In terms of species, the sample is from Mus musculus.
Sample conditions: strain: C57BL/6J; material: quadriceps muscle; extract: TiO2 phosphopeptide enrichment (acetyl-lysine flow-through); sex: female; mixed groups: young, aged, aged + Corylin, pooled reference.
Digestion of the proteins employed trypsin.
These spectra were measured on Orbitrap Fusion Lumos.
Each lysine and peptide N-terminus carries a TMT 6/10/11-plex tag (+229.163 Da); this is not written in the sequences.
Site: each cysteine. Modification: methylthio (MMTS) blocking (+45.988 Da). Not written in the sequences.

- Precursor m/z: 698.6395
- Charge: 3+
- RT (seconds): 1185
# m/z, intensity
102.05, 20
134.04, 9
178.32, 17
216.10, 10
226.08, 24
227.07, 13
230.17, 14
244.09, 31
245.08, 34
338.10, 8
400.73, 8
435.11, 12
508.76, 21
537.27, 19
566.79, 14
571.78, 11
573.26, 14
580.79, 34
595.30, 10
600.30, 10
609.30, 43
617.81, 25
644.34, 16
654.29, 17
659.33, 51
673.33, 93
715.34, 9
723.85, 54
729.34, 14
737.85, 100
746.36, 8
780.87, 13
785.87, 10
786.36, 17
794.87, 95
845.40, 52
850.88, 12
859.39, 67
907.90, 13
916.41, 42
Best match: LEGDRSEGSGQENENED (confidence 99%)
Modifications: only the fixed ones
Calculated mass: 2092.8984 Da
Precursor error: -0.8 ppm
Share of listed intensity explained: 71%
Protein: DDB1- and CUL4-associated factor 6 (Dcaf6, Q9DC22)
Organism: Mus musculus
Fragment ions:
m/z 134.04: y1
m/z 644.34: b4
m/z 400.73: b5++
m/z 508.76: b7++
m/z 537.27: b8++
m/z 580.79: b9++
m/z 609.30: b10++
m/z 673.33: b11++
m/z 737.85: b12++
m/z 794.87: b13++
m/z 859.39: b14++
m/z 916.41: b15++
m/z 245.08: y2-H2O
m/z 571.78: b9-H2O++
m/z 600.30: b10-H2O++
m/z 729.34: b12-NH3++
m/z 785.87: b13-H2O++
m/z 786.36: b13-NH3++
m/z 850.88: b14-NH3++
m/z 907.90: b15-NH3++
m/z 216.10: internal EN-CO
m/z 226.08: internal EN-H2O
m/z 244.09: internal EN
m/z 102.05: imm. E
m/z 230.17: intact tag